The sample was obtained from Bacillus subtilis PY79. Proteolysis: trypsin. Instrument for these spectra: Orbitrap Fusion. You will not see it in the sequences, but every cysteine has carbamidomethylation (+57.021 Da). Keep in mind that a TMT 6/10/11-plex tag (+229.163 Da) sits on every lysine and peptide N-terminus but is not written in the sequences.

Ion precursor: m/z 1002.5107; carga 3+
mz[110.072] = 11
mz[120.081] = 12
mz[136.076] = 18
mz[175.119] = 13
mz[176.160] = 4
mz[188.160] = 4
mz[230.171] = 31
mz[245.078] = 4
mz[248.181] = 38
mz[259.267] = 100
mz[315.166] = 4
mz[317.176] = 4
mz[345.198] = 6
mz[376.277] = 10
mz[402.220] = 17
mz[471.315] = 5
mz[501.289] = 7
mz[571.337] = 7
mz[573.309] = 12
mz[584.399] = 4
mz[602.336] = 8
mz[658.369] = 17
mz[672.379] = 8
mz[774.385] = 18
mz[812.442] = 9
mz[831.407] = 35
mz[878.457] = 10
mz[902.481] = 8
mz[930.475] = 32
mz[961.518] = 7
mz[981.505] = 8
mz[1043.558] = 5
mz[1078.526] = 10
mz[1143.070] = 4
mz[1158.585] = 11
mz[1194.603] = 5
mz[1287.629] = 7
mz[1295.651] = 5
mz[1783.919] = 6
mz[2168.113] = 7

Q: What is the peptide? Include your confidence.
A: GDVTGDGVIDEVFLTGNQM[Oxidation]PGSPLWR (strong)

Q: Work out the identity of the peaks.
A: 120.08 is Imm-F, 175.12 is y1, 230.17 is cleaved tag, 402.22 is b2, 501.29 is b3, 571.34 is y4, 602.34 is b4, 658.37 is y5, 774.39 is b6, 812.44 is y7, 831.41 is b7, 902.48 is a8, 930.48 is b8, 1043.56 is b9, 1158.59 is b10, 1194.60 is y11-CH4SO, 1287.63 is b11, 1295.65 is y12-CH4SO, 1783.92 is y16-CH4SO, 2168.11 is y20-CH4SO

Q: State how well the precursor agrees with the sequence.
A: Calculated m/z 1002.5007 implies an error of +10.0 ppm.

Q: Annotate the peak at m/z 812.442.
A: The ion observed at m/z 812.442 is y7. It represents the last 7 residues (PGSPLWR), charge 1+.